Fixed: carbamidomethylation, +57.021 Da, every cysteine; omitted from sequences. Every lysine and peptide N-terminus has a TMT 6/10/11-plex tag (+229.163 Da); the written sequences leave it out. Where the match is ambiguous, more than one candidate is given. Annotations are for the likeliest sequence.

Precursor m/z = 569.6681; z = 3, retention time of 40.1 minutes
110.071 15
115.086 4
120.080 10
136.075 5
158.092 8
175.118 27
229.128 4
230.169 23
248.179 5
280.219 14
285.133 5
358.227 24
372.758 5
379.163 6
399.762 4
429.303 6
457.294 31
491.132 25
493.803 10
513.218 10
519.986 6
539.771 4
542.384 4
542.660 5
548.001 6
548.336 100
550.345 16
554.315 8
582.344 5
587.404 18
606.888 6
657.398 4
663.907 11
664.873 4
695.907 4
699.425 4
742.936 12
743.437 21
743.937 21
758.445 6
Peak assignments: 175.118 y1 +R; 657.398 y6; 758.445 y7 +T; 582.344 b6++; 695.907 b8++ +IN; 158.092 y1-NH3; 229.128 y2-NH3; 548.336 precursor-CH4SO+++; 230.169 whole tag
Putative IDs:
#1 KM[Oxidation]QSTLINAAR | 0.90
Modifications: oxidation on M2
Share of listed intensity explained: 36%
Cleavages seen: 5 of 10
Organism: Mus musculus
Precursor neutral mass: 1705.982 Da
Order taken from the database: K1-S4, I7-N8

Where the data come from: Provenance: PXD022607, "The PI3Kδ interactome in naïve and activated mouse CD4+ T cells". This one is from Mus musculus. Affinity purification of biotin-tagged PI3K p110δ from primary mouse CD4+ T cells, compared with control purifications from BirA-only mice, identifies the p110δ interactome. Purifications from unstimulated and TCR-stimulated cells were compared, and the interactome of naïve CD4+ T cells was compared with that of IL-2-expanded T cell blasts. Three independent experiments were TMT10plex-labelled and pooled. Conditions of this sample: material: CD4+ T cell blasts; extract: streptavidin affinity purification; mixed: p110δ-AviTag vs control pull-down, unstimulated vs TCR-stimulated. The digest was prepared with trypsin. Mass spectrometer Q Exactive Plus, fragmentation HCD.